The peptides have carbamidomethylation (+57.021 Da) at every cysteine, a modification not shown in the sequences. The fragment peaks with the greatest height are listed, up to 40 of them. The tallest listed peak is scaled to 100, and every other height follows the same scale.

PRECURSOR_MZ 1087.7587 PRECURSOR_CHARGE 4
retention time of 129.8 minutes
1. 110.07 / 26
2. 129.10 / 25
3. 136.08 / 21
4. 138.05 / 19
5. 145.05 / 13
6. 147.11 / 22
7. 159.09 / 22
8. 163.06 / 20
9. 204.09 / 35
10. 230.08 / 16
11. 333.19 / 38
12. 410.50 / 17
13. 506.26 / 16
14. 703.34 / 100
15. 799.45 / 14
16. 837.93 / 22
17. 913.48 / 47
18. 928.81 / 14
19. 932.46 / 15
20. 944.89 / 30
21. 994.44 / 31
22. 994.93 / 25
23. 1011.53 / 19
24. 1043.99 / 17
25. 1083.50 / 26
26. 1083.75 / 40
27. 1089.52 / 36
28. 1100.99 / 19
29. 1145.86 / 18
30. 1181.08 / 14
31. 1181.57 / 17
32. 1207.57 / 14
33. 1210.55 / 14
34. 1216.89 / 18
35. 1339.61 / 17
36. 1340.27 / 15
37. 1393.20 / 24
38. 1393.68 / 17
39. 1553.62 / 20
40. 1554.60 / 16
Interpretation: MEQNYDREEEAGTPTHVVNWVNGVLQGEHDPIPGTDWK
Chance of being right: 0.60
Measured neutral mass: 4347.006 Da
Identified fragments:
mz,ion
147.11,y1
333.19,y2
703.34,y6
913.48,y8
1181.08,y21 2+
932.46,y25 3+
1553.62,b13
944.89,b16 2+
994.44,b17 2+
1100.99,b19 2+
1145.86,b30 3+
129.10,y1-H2O
1083.50,parent-NH3 4+
110.07,H immonium
136.08,Y immonium
159.09,W immonium
1083.75,parent-NH3 4+ isotope

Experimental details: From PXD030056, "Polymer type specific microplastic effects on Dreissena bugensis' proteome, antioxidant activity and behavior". Organism of origin: Dreissena rostriformis bugensis. The protease used was trypsin. The mass spectrometer was Q Exactive HF-X.